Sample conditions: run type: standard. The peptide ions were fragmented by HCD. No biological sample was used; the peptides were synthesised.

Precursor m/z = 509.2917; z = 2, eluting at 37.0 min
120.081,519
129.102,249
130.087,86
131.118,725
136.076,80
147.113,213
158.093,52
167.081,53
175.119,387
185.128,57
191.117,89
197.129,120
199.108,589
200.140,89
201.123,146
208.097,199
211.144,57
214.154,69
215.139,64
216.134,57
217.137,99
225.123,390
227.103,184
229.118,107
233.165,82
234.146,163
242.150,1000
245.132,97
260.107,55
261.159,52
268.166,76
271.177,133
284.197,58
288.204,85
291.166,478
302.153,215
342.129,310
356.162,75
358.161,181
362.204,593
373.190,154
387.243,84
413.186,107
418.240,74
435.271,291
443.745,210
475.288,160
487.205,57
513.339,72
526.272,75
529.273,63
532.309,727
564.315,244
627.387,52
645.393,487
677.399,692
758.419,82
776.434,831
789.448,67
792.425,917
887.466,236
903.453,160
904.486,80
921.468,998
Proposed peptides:
1. LQMLGLAGSK - 0.99
Modifications: none; Elemental formula: C44H80N12O13S; Calculated monoisotopic mass: 1016.5689 Da; Error: -0.0 ppm; Backbone bonds with an ion: 9 of 9
Fragment annotation: 147.113: y1, 234.146: y2, 291.166: y3, 362.204: y4, 475.288: y5, 532.309: y6, 645.393: y7, 776.434: y8, 904.486: y9, 242.150: b2, 373.190: b3, 129.102: y1-H2O, 130.087: y1-NH3, 216.134: y2-H2O, 627.387: y7-H2O, 758.419: y8-H2O, 887.466: y9-NH3, 443.745: y9-H2O++, 225.123: b2-NH3, 356.162: b3-NH3, 526.272: b5-NH3, 214.154: a2, 185.128: int(LA), 217.137: int(ML-CO), 245.132: int(ML), 260.107: int(QM), 284.197: int(LGL), 302.153: int(MLG)